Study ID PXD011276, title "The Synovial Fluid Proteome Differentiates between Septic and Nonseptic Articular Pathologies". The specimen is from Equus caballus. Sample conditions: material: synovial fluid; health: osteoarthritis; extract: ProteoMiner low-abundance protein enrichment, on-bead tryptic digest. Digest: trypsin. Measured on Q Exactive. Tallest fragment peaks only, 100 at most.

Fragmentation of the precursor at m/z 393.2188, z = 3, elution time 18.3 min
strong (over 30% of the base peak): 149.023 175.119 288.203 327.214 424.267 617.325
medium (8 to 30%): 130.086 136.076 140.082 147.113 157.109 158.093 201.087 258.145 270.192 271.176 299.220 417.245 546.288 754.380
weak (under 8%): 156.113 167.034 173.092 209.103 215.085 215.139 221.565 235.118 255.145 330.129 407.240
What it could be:
- RLGPHAEELR (very strong)
Formula: C50H84N18O15
Calculated monoisotopic mass: 1176.6364 Da
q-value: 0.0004
Protein: Apolipoprotein A-IV (APOA4, F6RZ27)
Position in protein: 137-146
Organism: Equus caballus
Measured neutral mass: 1176.635 Da
Assignments: y1-H2O 157.109, y1-NH3 158.093, int AE-CO 173.092, y1 175.119, int AE 201.087, int HA 209.103, int PH 235.118, b2 270.192, y2-NH3 271.176, y2 288.203, a3 299.220, b3 327.214, int AEE 330.129, b4-NH3 407.240, y3 417.245, b4 424.267, y4 546.288, y5 617.325, y6 754.380